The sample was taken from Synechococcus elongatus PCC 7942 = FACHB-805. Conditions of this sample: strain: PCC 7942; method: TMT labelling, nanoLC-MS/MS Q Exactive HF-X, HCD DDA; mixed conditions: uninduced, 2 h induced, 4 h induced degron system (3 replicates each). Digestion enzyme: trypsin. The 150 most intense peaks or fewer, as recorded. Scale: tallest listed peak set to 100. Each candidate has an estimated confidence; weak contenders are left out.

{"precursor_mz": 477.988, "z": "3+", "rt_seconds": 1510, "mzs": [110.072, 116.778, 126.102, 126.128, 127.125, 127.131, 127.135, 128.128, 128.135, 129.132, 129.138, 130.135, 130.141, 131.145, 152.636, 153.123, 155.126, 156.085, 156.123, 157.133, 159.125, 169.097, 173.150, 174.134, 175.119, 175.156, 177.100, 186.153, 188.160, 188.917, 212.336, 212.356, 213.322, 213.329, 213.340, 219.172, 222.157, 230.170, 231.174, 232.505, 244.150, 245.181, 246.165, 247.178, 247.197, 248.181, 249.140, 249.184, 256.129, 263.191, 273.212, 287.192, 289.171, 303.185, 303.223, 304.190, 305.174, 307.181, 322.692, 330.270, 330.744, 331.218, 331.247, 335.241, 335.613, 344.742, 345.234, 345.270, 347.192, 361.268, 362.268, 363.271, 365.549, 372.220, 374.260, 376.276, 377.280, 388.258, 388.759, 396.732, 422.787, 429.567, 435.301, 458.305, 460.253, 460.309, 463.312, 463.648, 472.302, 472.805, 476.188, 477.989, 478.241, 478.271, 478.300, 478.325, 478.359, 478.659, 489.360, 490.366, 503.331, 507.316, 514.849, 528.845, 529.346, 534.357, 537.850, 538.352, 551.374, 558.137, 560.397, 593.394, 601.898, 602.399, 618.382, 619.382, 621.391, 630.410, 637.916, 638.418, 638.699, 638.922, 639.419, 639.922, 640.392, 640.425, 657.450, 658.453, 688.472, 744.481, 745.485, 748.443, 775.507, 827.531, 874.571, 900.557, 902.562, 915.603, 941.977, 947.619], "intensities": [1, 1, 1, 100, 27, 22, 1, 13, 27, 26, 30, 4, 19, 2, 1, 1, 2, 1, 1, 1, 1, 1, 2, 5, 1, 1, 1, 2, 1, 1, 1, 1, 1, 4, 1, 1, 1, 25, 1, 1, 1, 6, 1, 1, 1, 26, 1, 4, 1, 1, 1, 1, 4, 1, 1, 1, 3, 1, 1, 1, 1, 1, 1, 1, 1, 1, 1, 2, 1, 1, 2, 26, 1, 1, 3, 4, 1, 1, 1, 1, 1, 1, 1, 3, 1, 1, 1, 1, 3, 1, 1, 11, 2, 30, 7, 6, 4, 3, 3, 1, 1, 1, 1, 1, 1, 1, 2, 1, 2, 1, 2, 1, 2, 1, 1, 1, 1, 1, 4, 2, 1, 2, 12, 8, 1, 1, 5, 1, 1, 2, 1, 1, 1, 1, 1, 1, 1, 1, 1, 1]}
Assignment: (+229.16)-TK(+229.16)SPALK(+229.16) (very strong)
Calculated mass: 1430.9429 Da | Cleavages seen: 6 of 6 | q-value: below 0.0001 | Source protein: Small ribosomal subunit protein uS12 (rpsL, P63200) | Position in protein: 19-25
Labelled peaks: y1+ at 376.28, y2+ at 489.36, y2++ at 245.18, y3+ at 560.40, y4+ at 657.45, y5+ at 744.48, y6++ at 551.37, b1+ at 331.22, b2+ at 688.47, b2++ at 344.74, b3+ at 775.51, b3++ at 388.26, b5++ at 472.30, b6++ at 528.85, a1+ at 303.22, precursor+++ at 477.99, tag ion at 230.17, reporter ion at 126.13, reporter ion at 127.13, reporter ion at 127.13, reporter ion at 127.14, reporter ion at 128.13, reporter ion at 128.14, reporter ion at 129.13, reporter ion at 129.14, reporter ion at 130.14, reporter ion at 130.14, reporter ion at 131.15, tag ion isotope at 231.17, y1+ isotope at 377.28, b3++ isotope at 388.76, b5++ isotope at 472.81, y2+ isotope at 490.37, b6++ isotope at 529.35, y4+ isotope at 658.45, y5+ isotope at 745.49